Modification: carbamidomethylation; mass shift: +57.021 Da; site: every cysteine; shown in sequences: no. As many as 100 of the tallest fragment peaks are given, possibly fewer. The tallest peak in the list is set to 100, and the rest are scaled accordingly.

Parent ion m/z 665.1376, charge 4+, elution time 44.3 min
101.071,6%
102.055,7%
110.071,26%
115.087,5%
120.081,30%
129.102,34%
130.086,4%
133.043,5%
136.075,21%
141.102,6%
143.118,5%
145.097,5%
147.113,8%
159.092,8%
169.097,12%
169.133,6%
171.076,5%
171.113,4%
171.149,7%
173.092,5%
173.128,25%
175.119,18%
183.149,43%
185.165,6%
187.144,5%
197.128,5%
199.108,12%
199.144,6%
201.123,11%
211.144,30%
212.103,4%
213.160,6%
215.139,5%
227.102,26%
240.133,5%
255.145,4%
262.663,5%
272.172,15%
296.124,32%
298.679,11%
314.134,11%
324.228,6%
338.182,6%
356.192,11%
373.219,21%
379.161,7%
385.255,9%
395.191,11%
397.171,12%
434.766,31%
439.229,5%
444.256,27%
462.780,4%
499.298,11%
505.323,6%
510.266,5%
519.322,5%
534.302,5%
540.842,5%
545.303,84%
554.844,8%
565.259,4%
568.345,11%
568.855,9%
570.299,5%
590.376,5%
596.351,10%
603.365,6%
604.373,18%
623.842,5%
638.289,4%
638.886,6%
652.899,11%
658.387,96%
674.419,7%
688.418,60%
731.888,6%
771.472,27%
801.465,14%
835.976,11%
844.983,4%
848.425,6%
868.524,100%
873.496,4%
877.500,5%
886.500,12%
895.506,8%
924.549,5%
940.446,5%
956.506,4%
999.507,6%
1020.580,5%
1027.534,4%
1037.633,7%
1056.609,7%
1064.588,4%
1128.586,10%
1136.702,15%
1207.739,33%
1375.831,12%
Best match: KGPTALKEVLVAPAPESTPIITAPTR
Reliability: 98%
Runners-up: n/a
Modifications: none
Calculated mass: 2656.5164 Da
Error: +1.9 ppm
Intensity explained: 67%
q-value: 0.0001
Source protein: Nascent polypeptide-associated complex subunit alpha, muscle-specific form (NACA, E9PAV3)
Protein positions: 1676-1701
Protein's organism: Homo sapiens
Stretches of unproven order: K1-L6, K7-V9, P15-E16, P24-T25
Assignments: 102.06 immonium E, 143.12 int. VA-CO, 145.10 int. TA-CO, 169.10 b_2-NH3, 171.11 int. VA, 173.09 int. TA, 175.12 y_1, 183.15 int. PI-CO, 185.17 int. VL-CO, 187.14 int. IT-CO, 197.13 int. IT-H2O, 199.11 int. PT, 211.14 int. PI, 213.16 int. VL, 215.14 int. IT, 227.10 int. PE, 240.13 int. APA, 296.12 int. PES-H2O, 314.13 int. PES, 324.23 int. PII, 356.19 y_3-NH3, 373.22 y_3, 395.19 int. PAPE, 434.77 y_8²⁺, 444.26 y_4, 462.78 b_9²⁺, 519.32 b_10²⁺, 545.30 y_5, 568.35 b_6, 568.86 b_11²⁺, 604.37 b_12²⁺, 652.90 b_13²⁺, 658.39 y_6, 688.42 b_14²⁺, 771.47 y_7, 801.47 b_16²⁺, 835.98 b_17-H2O²⁺, 844.98 b_17²⁺, 868.52 y_8, 886.50 b_18-H2O²⁺, 895.51 b_18²⁺, 924.55 b_9, 1037.63 b_10, 1056.61 y_10, 1136.70 b_11, 1207.74 b_12, 1375.83 b_14

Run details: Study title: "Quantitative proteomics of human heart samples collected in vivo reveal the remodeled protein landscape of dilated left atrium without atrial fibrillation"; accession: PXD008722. The sample was sourced from Homo sapiens. Conditions of this sample: material: right atrium biopsy; clinical group: mitral valve regurgitation; fraction: 5. Peptides were produced with trypsin as the protease. The spectra come from Q Exactive, and fragmentation was by HCD.